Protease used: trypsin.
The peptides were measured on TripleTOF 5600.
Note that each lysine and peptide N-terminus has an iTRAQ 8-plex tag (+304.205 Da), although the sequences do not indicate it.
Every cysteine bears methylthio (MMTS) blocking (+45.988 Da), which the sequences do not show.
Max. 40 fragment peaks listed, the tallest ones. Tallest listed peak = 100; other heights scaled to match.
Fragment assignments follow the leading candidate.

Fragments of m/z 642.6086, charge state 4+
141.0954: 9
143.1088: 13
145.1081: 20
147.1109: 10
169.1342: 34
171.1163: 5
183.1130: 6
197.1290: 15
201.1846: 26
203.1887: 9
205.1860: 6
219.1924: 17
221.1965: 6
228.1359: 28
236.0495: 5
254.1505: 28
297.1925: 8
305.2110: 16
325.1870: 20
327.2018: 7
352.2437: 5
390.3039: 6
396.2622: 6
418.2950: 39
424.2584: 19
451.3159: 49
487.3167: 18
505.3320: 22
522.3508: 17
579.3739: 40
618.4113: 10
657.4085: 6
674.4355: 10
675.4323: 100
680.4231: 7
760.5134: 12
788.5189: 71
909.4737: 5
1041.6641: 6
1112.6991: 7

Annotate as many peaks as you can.
y1 at 451.32 | y2 at 522.35 | y3 at 579.37 | y4 at 680.42 | b1 at 418.30 | b2 at 505.33 | b3 at 618.41 | b4 at 675.43 | b5 at 788.52 | b8 at 1041.66 | b9 at 1112.70 | b2-H2O at 487.32 | a1 at 390.30 | internal-PV-CO at 169.13 | internal-PV at 197.13 | internal-IN at 228.14 | internal-PVG at 254.15 | internal-PVGA at 325.19 | internal-VIN at 327.20 | whole tag at 305.21

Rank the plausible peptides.
1) ISLGLPVGAVINCADNTGAK, 99%